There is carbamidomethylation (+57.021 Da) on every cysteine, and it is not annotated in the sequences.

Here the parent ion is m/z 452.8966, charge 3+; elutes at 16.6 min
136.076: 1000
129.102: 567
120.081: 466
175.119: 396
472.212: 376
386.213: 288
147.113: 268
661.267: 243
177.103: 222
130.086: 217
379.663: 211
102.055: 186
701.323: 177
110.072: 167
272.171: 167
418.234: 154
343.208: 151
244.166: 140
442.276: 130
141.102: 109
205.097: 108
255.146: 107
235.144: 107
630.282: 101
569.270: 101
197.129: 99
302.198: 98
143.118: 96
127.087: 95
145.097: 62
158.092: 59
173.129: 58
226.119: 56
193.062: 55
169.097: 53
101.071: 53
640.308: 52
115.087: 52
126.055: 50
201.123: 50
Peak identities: 102.055 imm E; 129.102 y1-H2O; 130.086 y1-NH3; 147.113 y1; 418.234 y4; 472.212 b4; 569.270 b5; 640.308 b6
Leading candidate: RAEDPAEAVAAEK, probable, 90%
Theoretical neutral mass: 1355.6681 Da
Precursor mass error: -0.1 ppm
Backbone bonds with an ion: 5 of 12
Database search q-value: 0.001
Source protein: Urea transporter (PHATRDRAFT_20424, B7FZW5)
Measured neutral mass: 1355.668 Da
Residues the ladder does not order: R1-D4, E7-V9, A10-E12

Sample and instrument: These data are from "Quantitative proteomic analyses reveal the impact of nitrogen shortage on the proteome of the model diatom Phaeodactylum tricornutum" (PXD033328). The sample is from Phaeodactylum tricornutum. Sample details: strain: Pt1 CCMP2561; material: cells; time: 7 days. Peptides were produced with trypsin as the protease. Run on Q Exactive HF, fragmented with HCD.